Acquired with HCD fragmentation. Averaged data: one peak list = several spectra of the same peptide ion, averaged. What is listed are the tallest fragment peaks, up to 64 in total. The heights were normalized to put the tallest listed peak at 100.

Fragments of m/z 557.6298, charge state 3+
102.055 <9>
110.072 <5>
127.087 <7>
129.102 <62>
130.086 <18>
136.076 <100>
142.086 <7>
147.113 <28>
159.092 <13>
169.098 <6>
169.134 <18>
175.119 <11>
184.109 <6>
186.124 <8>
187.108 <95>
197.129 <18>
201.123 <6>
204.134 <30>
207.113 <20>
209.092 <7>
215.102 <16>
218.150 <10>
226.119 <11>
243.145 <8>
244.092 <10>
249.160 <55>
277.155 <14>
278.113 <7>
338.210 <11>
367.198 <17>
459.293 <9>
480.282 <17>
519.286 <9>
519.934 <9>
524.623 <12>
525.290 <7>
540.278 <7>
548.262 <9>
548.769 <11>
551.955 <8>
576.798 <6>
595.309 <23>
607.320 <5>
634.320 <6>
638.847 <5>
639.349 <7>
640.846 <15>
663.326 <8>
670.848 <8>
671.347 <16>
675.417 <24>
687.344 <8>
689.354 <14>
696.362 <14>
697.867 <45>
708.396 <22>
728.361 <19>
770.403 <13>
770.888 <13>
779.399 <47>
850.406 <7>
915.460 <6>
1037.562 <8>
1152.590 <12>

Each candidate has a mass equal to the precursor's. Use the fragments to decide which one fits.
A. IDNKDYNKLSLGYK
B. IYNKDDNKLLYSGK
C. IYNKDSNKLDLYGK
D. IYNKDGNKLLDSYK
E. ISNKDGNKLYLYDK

Option: C; peptide: IYNKDSNKLDLYGK. In terms of matched b and y ions, the counts are 5 for A, 11 for B, 14 for C, 10 for D and 3 for E.

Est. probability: 99%
Matched peaks:
147.11 → y1+ +K
204.13 → y2+ +G
367.20 → y3+ +Y
480.28 → y4+ +L
595.31 → y5+ +D
708.40 → y6+ +L
1037.56 → y9+ +SNK
1152.59 → y10+ +D
576.80 → y10++
640.85 → y11++ +K
697.87 → y12++ +N
779.40 → y13++ +Y
519.93 → y13+++
277.16 → b2+ +IY
634.32 → b5+ +NKD
129.10 → y1-H2O+
130.09 → y1-NH3+
186.12 → y2-H2O+
187.11 → y2-NH3+
689.35 → y12-NH3++
770.89 → y13-NH3++
249.16 → a2+
551.96 → parent-NH3+++
243.15 → int. NK
278.11 → int. YN
136.08 → Y immonium